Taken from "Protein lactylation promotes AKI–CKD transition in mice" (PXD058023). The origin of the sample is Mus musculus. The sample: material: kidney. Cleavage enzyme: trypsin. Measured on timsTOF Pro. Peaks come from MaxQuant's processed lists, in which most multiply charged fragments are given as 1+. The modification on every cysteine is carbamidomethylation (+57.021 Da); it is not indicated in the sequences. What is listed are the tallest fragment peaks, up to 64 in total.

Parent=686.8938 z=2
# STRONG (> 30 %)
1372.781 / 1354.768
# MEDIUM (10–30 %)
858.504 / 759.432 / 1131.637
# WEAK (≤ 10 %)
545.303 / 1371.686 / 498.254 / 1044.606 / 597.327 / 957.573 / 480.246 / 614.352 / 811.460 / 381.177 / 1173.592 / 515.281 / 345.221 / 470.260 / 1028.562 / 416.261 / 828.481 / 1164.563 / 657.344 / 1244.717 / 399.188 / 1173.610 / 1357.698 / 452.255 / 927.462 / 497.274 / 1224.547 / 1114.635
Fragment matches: 345.221 y3; 399.188 b4-NH3; 416.261 y4; 470.260 b8-H2O 2+; 497.274 b5-H2O; 498.254 b5-NH3; 515.281 b5; 545.303 y5; 597.327 b6-NH3; 614.352 b6; 759.432 y6; 811.460 b7-NH3; 828.481 b7; 858.504 y7; 957.573 y8; 1028.562 b9; 1044.606 y9; 1131.637 y10; 1244.717 y11; 1372.781 precursor
What it could be: {"QLSSVVK[hydroxyisobutyryl]EAGIR": "90%"}
Formula: C59H105N17O20
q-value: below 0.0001
Stretches of unproven order: G10-R12